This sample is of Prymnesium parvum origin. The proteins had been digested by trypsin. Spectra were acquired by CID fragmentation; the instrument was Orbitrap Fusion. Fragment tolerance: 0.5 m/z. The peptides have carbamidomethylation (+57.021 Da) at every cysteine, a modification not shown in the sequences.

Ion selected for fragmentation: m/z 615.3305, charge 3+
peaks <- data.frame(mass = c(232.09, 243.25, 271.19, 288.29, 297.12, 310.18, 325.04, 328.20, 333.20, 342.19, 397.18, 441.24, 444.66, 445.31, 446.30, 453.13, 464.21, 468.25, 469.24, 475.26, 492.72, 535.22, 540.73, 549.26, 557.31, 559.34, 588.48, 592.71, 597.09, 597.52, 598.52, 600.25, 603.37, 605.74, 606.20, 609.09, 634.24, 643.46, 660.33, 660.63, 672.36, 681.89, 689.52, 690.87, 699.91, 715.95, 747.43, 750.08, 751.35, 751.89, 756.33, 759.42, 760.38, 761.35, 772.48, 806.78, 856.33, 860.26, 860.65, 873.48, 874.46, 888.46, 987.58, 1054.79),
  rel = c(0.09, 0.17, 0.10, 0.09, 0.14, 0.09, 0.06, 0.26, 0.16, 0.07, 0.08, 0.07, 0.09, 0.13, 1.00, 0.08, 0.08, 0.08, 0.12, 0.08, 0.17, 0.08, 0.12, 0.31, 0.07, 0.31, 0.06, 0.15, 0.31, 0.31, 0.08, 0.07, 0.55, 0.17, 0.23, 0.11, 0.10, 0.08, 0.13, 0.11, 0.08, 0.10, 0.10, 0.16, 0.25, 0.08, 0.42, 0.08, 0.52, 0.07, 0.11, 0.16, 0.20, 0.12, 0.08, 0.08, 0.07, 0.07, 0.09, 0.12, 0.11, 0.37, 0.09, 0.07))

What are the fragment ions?
232.09  y2
333.20  y3
446.30  y4
559.34  y5
660.33  y6
747.43  y7
860.65  y8
856.33  b7
492.72  b8^2
549.26  b9^2
592.71  b10^2
643.46  b11^2
699.91  b12^2
756.33  b13^2
690.87  b12-H2O^2

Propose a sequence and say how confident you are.
LDRDINEQLSTLITGR
Conf.: high, 99%

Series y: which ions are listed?
y2, y3, y4, y5, y6, y7 and y8.

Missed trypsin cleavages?
1, after R3.

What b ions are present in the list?
b7, b8, b9, b10, b11, b12 and b13.